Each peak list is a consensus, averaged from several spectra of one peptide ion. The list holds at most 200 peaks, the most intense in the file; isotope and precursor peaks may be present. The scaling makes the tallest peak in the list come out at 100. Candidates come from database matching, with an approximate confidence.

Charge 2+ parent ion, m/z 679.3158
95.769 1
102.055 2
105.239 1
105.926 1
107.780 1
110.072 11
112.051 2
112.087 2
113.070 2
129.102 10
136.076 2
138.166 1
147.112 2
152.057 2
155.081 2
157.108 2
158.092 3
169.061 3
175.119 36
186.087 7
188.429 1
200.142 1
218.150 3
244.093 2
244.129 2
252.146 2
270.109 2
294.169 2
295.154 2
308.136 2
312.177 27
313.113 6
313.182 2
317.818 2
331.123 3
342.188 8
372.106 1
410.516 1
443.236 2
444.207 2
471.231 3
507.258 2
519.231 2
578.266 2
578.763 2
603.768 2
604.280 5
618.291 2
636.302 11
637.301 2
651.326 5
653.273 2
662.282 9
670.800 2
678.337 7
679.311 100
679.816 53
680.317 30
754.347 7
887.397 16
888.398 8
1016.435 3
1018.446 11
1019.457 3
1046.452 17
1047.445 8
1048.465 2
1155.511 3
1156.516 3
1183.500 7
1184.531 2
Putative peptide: GQREPGEYEHR - 99%
Formula: C56H84N20O20
From protein: Cell surface glycoprotein MUC18 (Mcam, Q8R2Y2)
Marked peaks: 175.12 [y1] | 312.18 [y2] | 604.28 [y4] | 887.40 [y7] | 444.21 [y7²⁺] | 1016.44 [y8] | 186.09 [b2] | 342.19 [b3] | 471.23 [b4] | 754.35 [b7] | 1046.45 [b9] | 1183.50 [b10] | 157.11 [y1-H2O] | 294.17 [y2-H2O] | 295.15 [y2-NH3] | 1155.51 [y9-NH3] | 578.27 [y9-NH3²⁺] | 169.06 [b2-NH3] | 158.09 [a2] | 443.24 [a4] | 1018.45 [a9] | 670.80 [precursor-NH3²⁺] | 679.31 [precursor²⁺] | 155.08 [PG internal] | 102.06 [imm E] | 110.07 [imm H] | 112.09 [imm R-NH3] | 136.08 [imm Y] | 313.18 [y2 13C] | 578.76 [y9-NH3²⁺ 13C] | 679.82 [precursor²⁺ 13C] | 680.32 [precursor²⁺ 13C2] | 888.40 [y7 13C] | 1019.46 [a9 13C] | 1047.45 [b9 13C] | 1048.47 [b9 13C2] | 1156.52 [y9-NH3 13C]

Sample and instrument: Sample origin: Mus musculus. Fragmentation used: HCD.